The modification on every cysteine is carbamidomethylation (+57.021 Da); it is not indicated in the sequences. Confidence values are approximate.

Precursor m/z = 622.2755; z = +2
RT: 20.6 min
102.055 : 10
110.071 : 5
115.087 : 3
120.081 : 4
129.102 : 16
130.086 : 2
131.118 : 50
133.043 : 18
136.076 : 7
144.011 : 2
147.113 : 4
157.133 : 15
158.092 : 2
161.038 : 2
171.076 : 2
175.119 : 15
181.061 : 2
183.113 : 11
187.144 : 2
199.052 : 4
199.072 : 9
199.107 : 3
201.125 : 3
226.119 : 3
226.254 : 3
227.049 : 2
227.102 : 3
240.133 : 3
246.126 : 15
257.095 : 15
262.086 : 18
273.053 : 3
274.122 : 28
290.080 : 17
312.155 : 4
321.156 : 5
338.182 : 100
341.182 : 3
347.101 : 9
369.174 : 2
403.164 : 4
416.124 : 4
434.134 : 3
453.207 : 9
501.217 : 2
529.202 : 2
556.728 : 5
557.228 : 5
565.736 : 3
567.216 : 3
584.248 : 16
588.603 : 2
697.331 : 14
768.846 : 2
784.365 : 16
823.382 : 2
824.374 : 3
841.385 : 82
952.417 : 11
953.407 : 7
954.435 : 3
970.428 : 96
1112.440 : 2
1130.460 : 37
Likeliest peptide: ICEGSLMDYR
Posterior probability: 0.99
Precursor mass error: -0.7 ppm
Share of listed intensity explained: 75%
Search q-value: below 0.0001
Observed mass: 1242.536 Da
Order not shown by the fragments: none
Ion assignments: 338.18 = y2; 970.43 = y8; 841.39 = y7; 1130.46 = y9; 274.12 = b2; 133.04 = imm. C(cam); 262.09 = CE-CO internal; 290.08 = CE internal; 584.25 = y4; 784.37 = y6; 246.13 = a2; 175.12 = y1; 697.33 = y5; 183.11 = SL-H2O internal; 952.42 = y8-H2O; 102.06 = imm. E; 453.21 = y3; 347.10 = CEG internal; 136.08 = imm. Y; 953.41 = y8-NH3; 557.23 = y9-H2O^2+i; 321.16 = y2-NH3; 556.73 = y9-H2O^2; 403.16 = b3; 434.13 = CEGS internal; 201.13 = SL internal; 565.74 = y9^2; 823.38 = y7-H2O; 529.20 = b5-H2O; 158.09 = y1-NH3; 1112.44 = y9-H2O

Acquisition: Digestion of the proteins employed trypsin. These spectra were measured on Orbitrap Exploris 480.